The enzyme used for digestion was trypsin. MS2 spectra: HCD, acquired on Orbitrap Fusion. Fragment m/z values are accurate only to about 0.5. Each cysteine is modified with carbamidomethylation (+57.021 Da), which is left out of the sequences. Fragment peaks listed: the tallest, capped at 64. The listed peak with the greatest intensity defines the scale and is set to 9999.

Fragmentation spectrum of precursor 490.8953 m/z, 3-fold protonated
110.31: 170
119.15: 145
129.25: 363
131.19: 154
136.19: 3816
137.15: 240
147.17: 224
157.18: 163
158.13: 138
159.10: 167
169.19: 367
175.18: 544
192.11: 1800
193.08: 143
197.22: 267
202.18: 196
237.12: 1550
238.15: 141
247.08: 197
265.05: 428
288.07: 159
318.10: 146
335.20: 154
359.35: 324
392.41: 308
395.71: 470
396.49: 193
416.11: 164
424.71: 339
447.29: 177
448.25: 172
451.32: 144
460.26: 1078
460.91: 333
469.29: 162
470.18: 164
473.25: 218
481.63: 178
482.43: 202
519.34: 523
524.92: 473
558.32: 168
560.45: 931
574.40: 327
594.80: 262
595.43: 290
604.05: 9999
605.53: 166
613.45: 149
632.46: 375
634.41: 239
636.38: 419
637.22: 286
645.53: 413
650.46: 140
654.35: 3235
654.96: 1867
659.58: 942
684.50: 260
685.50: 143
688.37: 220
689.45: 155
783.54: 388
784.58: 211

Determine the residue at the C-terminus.
Arginine (R)

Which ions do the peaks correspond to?
175.18 [y1]; 519.34 [y4]; 634.41 [y5]; 395.71 [y6^2+]; 460.26 [y7^2+]; 524.92 [y8^2+]; 604.05 [y10^2+]; 654.35 [y11^2+]; 265.05 [b2]; 237.12 [a2]; 136.19 [Imm-Y]

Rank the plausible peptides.
YTSAEERDALCR - 0.99